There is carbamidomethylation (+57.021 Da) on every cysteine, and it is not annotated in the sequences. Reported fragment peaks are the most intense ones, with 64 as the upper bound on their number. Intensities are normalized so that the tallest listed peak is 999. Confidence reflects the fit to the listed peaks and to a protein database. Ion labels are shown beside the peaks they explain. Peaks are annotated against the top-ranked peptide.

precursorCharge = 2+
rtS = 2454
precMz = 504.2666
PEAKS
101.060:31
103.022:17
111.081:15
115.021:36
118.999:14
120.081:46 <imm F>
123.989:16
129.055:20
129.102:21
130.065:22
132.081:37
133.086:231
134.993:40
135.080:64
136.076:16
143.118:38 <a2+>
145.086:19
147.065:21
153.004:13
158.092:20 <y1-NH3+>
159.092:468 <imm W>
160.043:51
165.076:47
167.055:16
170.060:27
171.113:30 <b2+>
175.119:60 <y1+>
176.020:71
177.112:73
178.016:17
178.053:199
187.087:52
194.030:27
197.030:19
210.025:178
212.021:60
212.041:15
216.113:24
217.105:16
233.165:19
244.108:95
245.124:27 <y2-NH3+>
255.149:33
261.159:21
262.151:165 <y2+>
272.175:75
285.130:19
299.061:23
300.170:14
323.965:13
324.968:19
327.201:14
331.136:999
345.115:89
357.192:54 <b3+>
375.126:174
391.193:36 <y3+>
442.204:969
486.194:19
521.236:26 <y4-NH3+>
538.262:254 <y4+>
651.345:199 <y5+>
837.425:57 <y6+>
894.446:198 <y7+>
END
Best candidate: IGWIFESR
Est. probability: 99%
Could also be: none in contention
PTMs: none
Theoretical neutral mass: 1006.5236 Da
Matched intensity: 29%
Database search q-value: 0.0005
Neutral mass: 1006.519 Da
Stretches of unproven order: none

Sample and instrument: The biological source of the sample is Macrostomum lignano. Experimental condition: strain: DV1; material: adhesive footprints. The protease here was trypsin. Setup: Q Exactive, HCD.